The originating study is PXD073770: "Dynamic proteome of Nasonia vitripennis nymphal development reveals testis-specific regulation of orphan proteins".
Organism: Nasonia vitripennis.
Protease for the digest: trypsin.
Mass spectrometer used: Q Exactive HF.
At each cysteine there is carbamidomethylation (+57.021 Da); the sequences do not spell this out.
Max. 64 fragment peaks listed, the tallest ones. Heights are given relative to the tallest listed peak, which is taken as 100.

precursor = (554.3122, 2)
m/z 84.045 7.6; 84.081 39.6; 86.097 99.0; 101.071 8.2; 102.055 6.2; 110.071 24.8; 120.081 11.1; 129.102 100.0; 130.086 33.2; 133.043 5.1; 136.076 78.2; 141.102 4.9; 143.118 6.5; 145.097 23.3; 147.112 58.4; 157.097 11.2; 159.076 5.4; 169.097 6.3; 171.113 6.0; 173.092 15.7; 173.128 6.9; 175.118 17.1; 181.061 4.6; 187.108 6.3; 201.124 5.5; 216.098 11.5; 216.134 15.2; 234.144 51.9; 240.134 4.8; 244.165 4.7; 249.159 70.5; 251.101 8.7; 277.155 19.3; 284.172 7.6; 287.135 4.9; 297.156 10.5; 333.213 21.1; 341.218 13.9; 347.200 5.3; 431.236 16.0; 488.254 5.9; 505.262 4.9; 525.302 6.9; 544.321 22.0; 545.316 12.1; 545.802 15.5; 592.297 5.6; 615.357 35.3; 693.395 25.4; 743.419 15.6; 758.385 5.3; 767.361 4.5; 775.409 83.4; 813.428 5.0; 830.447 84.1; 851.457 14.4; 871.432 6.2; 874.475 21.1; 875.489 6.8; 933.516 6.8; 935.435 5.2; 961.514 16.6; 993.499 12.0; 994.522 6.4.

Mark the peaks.
ion	m/z
imm. K-NH3	84.081
imm. L/I	86.097
imm. F	120.081
y1-H2O	129.102
y1-NH3	130.086
y1	147.112
y2-H2O	216.134
y2	234.144
y3	333.213
y5	505.262
parent-NH3++	545.802
y6	592.297
b7-NH3	758.385
b7	775.409
b8	874.475
a9	933.516
b9	961.514

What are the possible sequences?
RLVFSGDVSK (99%)
Apparently also in the isolation window: IYSQAINAAR/2 at m/z 553.80, with y1 175.118, b2 277.155, y4 431.236, y5 544.321, y6 615.357, y7 743.419, y8 830.447